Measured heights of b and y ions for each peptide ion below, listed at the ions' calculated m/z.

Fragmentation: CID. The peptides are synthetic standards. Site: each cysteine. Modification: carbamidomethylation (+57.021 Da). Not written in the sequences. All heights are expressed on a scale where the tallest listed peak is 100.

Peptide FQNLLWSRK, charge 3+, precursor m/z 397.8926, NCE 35
147.113=1 "y1"
152.111=1 "y2²⁺"
195.627=1 "y3²⁺"
276.134=23 "b2"
288.666=17 "y4²⁺"
303.214=1 "y2"
345.208=5 "y5²⁺"
390.177=24 "b3"
390.246=24 "y3"
401.750=1 "y6²⁺"
458.772=100 "y7²⁺"
503.261=26 "b4"
522.801=41 "y8²⁺"
523.283=39 "b8²⁺"
576.325=48 "y4"
616.345=5 "b5"
689.409=6 "y5"
802.425=1 "b6"
802.493=1 "y6"
916.536=1 "y7"

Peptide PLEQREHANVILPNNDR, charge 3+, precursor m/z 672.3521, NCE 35
211.144=1 "b2"
290.146=1 "y2"
308.146=3 "y5²⁺"
340.187=3 "b3"
364.688=2 "y6²⁺"
377.198=1 "b6²⁺"
404.189=1 "y3"
421.230=1 "y7²⁺"
445.728=8 "b7²⁺"
468.245=2 "b4"
481.246=21 "b8²⁺"
518.232=3 "y4"
538.268=45 "b9²⁺"
563.304=2 "y10²⁺"
587.802=81 "b10²⁺"
615.284=100 "y5"
624.346=5 "b5"
644.344=92 "b11²⁺"
696.355=1 "y12²⁺"
700.886=74 "b12²⁺"
728.369=58 "y6"
749.412=2 "b13²⁺"
753.389=5 "b6"
774.406=4 "y13²⁺"
806.434=2 "b14²⁺"
838.435=11 "y14²⁺"
841.453=59 "y7"
863.455=1 "b15²⁺"
890.448=10 "b7"
902.956=14 "y15²⁺"
920.969=13 "b16²⁺"
940.521=10 "y8"
959.498=6 "y16²⁺"
961.485=4 "b8"
1054.564=13 "y9"
1075.528=1 "b9"
1125.601=5 "y10"
1174.596=1 "b10"
1262.660=1 "y11"
1287.680=2 "b11"
1391.703=1 "y12"
1400.765=2 "b12"

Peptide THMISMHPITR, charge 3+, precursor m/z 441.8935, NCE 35
138.587=1 "y2²⁺"
175.119=1 "y1"
185.581=1 "b3²⁺"
195.129=9 "y3²⁺"
239.114=23 "b2"
242.123=1 "b4²⁺"
243.655=11 "y4²⁺"
276.167=1 "y2"
285.639=1 "b5²⁺"
312.185=5 "y5²⁺"
351.159=1 "b6²⁺"
370.154=7 "b3"
377.705=1 "y6²⁺"
389.251=3 "y3"
468.215=6 "b8²⁺"
477.763=20 "y8²⁺"
483.238=2 "b4"
486.303=46 "y4"
524.757=1 "b9²⁺"
543.283=100 "y9²⁺"
570.270=1 "b5"
575.281=1 "b10²⁺"
611.813=1 "y10²⁺"
623.362=4 "y5"
701.311=8 "b6"
754.403=1 "y6"
838.370=3 "b7"
841.435=4 "y7"
935.423=1 "b8"
954.519=1 "y8"
1048.507=1 "b9"
1085.559=1 "y9"

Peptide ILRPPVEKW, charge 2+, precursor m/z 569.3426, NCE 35
205.097=11 "y1"
227.175=6 "b2"
281.155=1 "y4²⁺"
289.195=1 "b5²⁺"
333.192=14 "y2"
338.729=2 "b6²⁺"
378.208=1 "y6²⁺"
383.277=46 "b3"
403.250=7 "b7²⁺"
456.259=8 "y7²⁺"
462.235=9 "y3"
467.298=35 "b8²⁺"
480.329=7 "b4"
512.801=4 "y8²⁺"
561.303=63 "y4"
577.382=1 "b5"
658.356=3 "y5"
676.450=46 "b6"
755.409=34 "y6"
805.493=100 "b7"
911.510=7 "y7"
933.588=43 "b8"
1024.594=2 "y8"